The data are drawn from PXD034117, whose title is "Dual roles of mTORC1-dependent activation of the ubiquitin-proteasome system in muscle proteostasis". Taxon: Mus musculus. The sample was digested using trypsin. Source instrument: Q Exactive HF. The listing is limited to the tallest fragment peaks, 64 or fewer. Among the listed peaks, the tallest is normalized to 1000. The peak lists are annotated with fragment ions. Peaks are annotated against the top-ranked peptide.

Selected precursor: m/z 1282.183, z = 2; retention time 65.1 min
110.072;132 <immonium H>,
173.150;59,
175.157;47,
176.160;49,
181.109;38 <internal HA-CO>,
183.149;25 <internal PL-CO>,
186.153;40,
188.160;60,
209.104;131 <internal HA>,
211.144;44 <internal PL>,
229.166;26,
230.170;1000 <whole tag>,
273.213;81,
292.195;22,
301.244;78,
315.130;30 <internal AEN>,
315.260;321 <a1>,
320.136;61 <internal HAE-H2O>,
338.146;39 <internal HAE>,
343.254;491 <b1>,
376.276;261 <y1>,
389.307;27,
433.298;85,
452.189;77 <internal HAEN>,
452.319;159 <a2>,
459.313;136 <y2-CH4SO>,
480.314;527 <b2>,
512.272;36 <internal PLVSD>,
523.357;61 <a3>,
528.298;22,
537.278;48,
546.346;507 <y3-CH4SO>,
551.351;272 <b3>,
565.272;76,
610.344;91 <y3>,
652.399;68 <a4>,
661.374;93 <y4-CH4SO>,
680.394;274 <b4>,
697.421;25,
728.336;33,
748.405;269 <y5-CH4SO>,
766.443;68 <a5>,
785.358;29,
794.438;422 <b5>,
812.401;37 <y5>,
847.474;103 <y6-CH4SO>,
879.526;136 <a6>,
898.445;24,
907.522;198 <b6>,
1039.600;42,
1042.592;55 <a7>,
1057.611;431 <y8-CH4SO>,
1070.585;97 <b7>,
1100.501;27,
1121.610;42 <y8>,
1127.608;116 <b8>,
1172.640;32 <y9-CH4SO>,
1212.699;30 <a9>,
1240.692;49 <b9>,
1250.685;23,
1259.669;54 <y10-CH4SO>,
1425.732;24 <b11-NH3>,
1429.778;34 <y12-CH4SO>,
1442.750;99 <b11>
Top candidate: [TMT6plex]-IHAENLYGISDPLVSDSM[Oxidation]K[TMT6plex]
Estimated confidence: 99%
Next best: n/a
Bonds covered: 13 of 18
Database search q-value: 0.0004
Taxon: Mus musculus
Observed mass: 2562.351 Da